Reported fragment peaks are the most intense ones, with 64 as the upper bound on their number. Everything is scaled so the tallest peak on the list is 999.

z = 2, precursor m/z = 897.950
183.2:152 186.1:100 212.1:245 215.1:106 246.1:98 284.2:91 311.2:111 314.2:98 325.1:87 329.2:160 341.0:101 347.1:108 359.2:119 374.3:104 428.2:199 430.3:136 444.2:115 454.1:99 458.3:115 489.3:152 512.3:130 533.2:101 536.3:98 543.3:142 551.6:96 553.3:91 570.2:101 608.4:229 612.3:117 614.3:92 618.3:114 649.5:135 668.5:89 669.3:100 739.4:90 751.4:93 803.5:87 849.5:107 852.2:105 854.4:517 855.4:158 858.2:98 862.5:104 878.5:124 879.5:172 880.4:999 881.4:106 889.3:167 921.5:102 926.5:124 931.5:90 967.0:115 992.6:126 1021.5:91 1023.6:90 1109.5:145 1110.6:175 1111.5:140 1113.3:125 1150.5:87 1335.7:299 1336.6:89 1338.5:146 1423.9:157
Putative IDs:
* NMTIEEQAFEIDKVK | probable, 90%
PTMs: none
Chemical formula: C78H127N19O27S
Calculated monoisotopic mass: 1793.8870 Da
Cleavages seen: 5 of 14
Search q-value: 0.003
Neutral mass: 1793.885 Da
Peak identities:
183.2 152 none
186.1 100 none
212.1 245 none
215.1 106 none
246.1 98 b2 or y2
284.2 91 none
311.2 111 none
314.2 98 none
325.1 87 none
329.2 160 b3-H2O
341.0 101 none
347.1 108 b3
359.2 119 none
374.3 104 y3
428.2 199 none
430.3 136 none
444.2 115 none
454.1 99 none
458.3 115 none
489.3 152 y4
512.3 130 none
533.2 101 none
536.3 98 none
543.3 142 none
551.6 96 none
553.3 91 none
570.2 101 none
608.4 229 none
612.3 117 none
614.3 92 none
618.3 114 none
649.5 135 none
668.5 89 y11++
669.3 100 none
739.4 90 none
751.4 93 none
803.5 87 none
849.5 107 none
852.2 105 none
854.4 517 none
855.4 158 none
858.2 98 none
862.5 104 none
878.5 124 y7
879.5 172 none
880.4 999 none
881.4 106 none
889.3 167 p-H2O++
921.5 102 none
926.5 124 none
931.5 90 none
967.0 115 none
992.6 126 none
1021.5 91 none
1023.6 90 none
1109.5 145 none
1110.6 175 none
1111.5 140 none
1113.3 125 none
1150.5 87 none
1335.7 299 y11
1336.6 89 y11 isotope
1338.5 146 none
1423.9 157 none

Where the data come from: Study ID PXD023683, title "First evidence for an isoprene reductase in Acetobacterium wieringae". The sample: organism: enrichment culture (Acetobacterium wieringae and Comamonas sp.); material: cells; medium: H2/bicarbonate minimal medium; treatment: isoprene; time: 10 days. Protease used: trypsin. Fragmentation was carried out by HCD, with Orbitrap Fusion Lumos as the instrument. The fragment scans are low resolution (about ±0.5 m/z).